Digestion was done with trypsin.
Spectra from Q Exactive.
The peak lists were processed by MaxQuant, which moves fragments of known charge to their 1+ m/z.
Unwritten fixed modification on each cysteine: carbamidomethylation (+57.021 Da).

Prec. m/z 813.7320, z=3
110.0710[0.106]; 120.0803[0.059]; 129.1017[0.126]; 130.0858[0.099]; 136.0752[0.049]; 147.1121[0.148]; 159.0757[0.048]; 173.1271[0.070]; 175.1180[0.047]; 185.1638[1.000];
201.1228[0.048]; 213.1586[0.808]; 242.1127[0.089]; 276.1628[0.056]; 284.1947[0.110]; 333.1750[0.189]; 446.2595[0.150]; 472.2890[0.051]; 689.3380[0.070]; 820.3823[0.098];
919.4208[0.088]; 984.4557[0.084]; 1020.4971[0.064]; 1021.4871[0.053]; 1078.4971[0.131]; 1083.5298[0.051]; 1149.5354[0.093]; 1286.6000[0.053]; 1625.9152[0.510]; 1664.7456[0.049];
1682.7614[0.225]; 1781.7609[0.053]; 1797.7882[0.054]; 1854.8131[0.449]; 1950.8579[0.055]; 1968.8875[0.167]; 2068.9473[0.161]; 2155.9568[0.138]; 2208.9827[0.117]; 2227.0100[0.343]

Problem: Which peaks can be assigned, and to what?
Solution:
110.0710  imm. H
129.1017  y1-H2O
130.0858  y1-NH3
147.1121  y1
159.0757  int(AS)
173.1271  int(TV-CO)
185.1638  a2
201.1228  int(TV)
213.1586  b2
284.1947  b3
333.1750  y3
446.2595  y4
689.3380  y6
820.3823  y7
984.4557  y18^2+
1020.4971  y9
1078.4971  y20^2+
1149.5354  y10
1286.6000  y11
1664.7456  y15-H2O
1682.7614  y15
1797.7882  y16
1854.8131  y17
1950.8579  y18-NH3
2068.9473  y19
2155.9568  y20
2208.9827  y21-H2O
2227.0100  y21

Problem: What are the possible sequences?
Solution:
- VLASTLGDGHTTHETVMNELGEK: 0.99

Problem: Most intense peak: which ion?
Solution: That peak, m/z 185.1638, is a2: the first 2 residues (VL), charge 1+, minus CO.

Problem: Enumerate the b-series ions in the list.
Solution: b2 and b3.

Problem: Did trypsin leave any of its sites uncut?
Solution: None present.